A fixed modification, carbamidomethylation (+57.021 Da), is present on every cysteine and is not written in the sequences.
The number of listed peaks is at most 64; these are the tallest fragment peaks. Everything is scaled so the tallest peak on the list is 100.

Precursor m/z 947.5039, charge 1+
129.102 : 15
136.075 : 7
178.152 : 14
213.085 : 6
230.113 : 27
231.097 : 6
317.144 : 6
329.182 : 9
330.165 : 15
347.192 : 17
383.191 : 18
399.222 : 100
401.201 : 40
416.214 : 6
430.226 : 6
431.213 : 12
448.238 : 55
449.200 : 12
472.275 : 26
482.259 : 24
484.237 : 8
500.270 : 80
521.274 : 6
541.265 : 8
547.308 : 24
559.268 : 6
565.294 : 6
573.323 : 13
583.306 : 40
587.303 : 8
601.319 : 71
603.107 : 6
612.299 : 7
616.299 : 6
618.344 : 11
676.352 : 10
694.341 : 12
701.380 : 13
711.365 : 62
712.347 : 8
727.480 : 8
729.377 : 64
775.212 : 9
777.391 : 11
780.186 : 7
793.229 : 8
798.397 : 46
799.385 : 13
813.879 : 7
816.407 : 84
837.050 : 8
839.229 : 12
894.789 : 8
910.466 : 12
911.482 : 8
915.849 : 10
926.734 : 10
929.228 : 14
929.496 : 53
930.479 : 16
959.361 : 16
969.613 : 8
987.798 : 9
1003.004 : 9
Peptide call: GLTEVTQSL - firm, 99%
Modified residues: none
Elemental formula: C40H70N10O16
Theoretical neutral mass: 946.4971 Da
Precursor mass error: -0.5 ppm
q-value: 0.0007
From protein: Tax1-binding protein 1 (TAX1BP1, Q86VP1)
Location: 205-213
Neutral mass: 946.497 Da
Residues the ladder does not order: G1-L2
Interpreted peaks:
* 347.192 = y3+ +QSL
* 448.238 = y4+ +T
* 547.308 = y5+ +V
* 676.352 = y6+ +E
* 777.391 = y7+ +T
* 401.201 = b4+
* 500.270 = b5+ +V
* 601.319 = b6+ +T
* 729.377 = b7+ +Q
* 816.407 = b8+ +S
* 329.182 = y3-H2O+
* 430.226 = y4-H2O+
* 431.213 = y4-NH3+
* 383.191 = b4-H2O+
* 482.259 = b5-H2O+
* 583.306 = b6-H2O+
* 711.365 = b7-H2O+
* 712.347 = b7-NH3+
* 798.397 = b8-H2O+
* 799.385 = b8-NH3+
* 472.275 = a5+
* 573.323 = a6+
* 701.380 = a7+
* 929.496 = prec-H2O+
* 930.479 = prec-NH3+
* 213.085 = int(TE-H2O)
* 230.113 = int(TQ)
* 231.097 = int(TE)
* 317.144 = int(TQS)
* 330.165 = int(TEV)
* 416.214 = int(VTQS)

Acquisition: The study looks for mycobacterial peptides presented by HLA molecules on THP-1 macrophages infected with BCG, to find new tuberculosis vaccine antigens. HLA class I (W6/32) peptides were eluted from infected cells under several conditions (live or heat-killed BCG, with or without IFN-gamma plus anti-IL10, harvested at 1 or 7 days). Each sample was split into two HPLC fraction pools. Sample conditions: organism: Homo sapiens infected with Mycobacterium bovis BCG; strain: THP-1; material: macrophage-like cells (PMA-differentiated); treatment: infection with BCG-GFP; extract: HLA class I-bound peptides (W6/32 immunoprecipitation); fraction: pooled even HPLC fractions. No protease was used to prepare these peptides. Instrument of acquisition: Orbitrap Fusion Lumos.